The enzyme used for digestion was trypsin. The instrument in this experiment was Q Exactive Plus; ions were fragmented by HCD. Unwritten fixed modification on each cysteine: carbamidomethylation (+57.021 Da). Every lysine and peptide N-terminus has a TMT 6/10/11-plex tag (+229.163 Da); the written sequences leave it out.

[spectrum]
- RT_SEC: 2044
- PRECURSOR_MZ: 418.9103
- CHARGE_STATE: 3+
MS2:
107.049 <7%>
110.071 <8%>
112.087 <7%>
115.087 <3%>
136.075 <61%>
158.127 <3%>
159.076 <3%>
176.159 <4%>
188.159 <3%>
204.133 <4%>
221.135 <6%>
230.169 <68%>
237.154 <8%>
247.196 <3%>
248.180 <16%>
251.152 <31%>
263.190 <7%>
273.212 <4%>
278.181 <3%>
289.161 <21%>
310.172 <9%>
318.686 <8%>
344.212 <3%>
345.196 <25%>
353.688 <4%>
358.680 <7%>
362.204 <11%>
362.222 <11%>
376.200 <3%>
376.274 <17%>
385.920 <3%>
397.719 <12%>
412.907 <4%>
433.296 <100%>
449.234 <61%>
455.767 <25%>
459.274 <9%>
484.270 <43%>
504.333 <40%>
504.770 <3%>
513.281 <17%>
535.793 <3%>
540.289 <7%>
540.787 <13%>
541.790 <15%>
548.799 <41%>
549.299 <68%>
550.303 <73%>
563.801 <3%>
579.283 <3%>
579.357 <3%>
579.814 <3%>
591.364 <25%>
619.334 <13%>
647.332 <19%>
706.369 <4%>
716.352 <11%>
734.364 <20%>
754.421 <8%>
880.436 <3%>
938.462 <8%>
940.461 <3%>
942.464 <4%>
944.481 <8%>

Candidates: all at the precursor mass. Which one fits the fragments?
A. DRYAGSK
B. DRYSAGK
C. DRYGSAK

B
Count the b and y ions that match: 6 for A, 9 for B and 6 for C.

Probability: 99%
Ions assigned: 112.087 -> R-NH3 immonium, 136.075 -> Y immonium, 159.076 -> SA internal, 230.169 -> whole tag, 251.152 -> b(2)++, 345.196 -> b(1)+, 376.200 -> b(4)++, 376.274 -> y(1)+, 412.907 -> parent-H2O+++, 433.296 -> y(2)+, 455.767 -> y(6)++, 484.270 -> b(2)-NH3+, 504.333 -> y(3)+, 591.364 -> y(4)+, 647.332 -> b(3)-NH3+, 734.364 -> b(4)-NH3+, 754.421 -> y(5)+